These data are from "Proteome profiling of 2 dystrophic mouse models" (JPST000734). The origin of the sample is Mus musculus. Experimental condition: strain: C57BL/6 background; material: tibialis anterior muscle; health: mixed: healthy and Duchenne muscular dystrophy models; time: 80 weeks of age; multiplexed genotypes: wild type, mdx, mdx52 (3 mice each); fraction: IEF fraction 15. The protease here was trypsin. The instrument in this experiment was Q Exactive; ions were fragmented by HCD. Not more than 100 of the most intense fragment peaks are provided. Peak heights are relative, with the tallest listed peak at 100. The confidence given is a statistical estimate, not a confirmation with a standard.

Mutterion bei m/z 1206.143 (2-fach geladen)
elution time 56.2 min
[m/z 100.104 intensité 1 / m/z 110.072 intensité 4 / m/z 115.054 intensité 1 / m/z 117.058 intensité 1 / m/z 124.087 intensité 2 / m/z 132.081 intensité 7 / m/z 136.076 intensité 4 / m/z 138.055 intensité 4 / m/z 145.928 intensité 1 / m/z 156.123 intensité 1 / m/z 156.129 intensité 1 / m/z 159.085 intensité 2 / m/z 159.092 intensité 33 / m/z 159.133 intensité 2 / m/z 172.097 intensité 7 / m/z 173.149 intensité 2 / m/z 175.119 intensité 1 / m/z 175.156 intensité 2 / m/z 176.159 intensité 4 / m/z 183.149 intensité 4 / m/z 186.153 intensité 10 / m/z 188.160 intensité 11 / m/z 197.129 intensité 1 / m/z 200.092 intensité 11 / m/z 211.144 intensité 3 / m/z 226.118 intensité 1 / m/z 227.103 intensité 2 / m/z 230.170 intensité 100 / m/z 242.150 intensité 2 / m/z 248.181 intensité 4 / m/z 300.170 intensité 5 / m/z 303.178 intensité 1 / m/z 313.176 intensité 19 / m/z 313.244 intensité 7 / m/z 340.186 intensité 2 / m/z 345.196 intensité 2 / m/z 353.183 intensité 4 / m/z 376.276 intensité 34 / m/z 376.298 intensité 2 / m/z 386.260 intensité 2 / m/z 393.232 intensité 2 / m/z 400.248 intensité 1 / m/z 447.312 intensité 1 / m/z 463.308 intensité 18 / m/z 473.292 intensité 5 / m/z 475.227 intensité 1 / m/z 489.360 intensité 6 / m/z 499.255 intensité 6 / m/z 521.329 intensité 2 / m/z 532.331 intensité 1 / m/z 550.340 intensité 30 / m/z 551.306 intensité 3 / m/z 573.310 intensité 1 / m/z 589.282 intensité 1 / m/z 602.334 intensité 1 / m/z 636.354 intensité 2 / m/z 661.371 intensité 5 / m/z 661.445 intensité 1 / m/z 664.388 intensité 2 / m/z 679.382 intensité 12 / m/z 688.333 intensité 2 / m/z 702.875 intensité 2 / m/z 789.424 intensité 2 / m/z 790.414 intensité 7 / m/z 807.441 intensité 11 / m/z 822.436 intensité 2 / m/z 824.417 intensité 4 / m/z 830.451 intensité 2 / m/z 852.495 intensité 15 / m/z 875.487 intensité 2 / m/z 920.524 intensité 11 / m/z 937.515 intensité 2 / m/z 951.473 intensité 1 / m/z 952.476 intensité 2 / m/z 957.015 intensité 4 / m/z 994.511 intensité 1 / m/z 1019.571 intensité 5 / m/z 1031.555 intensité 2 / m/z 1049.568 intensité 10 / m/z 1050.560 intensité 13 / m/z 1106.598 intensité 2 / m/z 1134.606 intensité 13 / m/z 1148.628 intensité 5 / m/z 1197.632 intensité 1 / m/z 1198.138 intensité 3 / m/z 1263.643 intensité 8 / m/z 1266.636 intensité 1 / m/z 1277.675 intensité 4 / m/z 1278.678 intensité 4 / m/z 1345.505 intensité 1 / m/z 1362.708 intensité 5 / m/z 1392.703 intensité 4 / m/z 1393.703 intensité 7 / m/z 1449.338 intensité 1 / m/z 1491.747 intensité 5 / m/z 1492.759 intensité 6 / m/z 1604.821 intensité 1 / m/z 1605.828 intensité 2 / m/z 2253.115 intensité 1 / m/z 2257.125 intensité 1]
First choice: [TMT6plex]-VLWYK[Succinyl]DEVEIQESSK[TMT6plex]
Confidence: 0.90
PTMs: a TMT 6/10/11-plex tag on the N-terminus, succinylation on K5 and a TMT 6/10/11-plex tag on K15
Calculated mass: 2410.2674 Da
Matched intensity: 61%
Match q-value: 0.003
Protein match: Titin (Ttn, A2ASS6)
Residues: 8225-8239
Protein's organism: Mus musculus
Residues the ladder does not order: V1-K5
Annotated peaks:
- y1, 376.276
- y2, 463.308
- y3, 550.340
- y4, 679.382
- y5, 807.441
- y6, 920.524
- y7, 1049.568
- y8, 1148.628
- y9, 1277.675
- y10, 1392.703
- b5, 1019.571
- b6, 1134.606
- b7, 1263.643
- b8, 1362.708
- b9, 1491.747
- b10, 1604.821
- y3-H2O, 532.331
- y4-H2O, 661.371
- y5-H2O, 789.424
- y5-NH3, 790.414
- y7-H2O, 1031.555
- y10-NH3^2, 688.333
- prec-NH3^2, 1197.632
- imm Y, 136.076
- imm W, 159.092
- whole tag, 230.170
- prec-NH3^2 isotope, 1198.138
- y9 isotope, 1278.678
- y10 isotope, 1393.703
- b9 isotope, 1492.759
- b10 isotope, 1605.828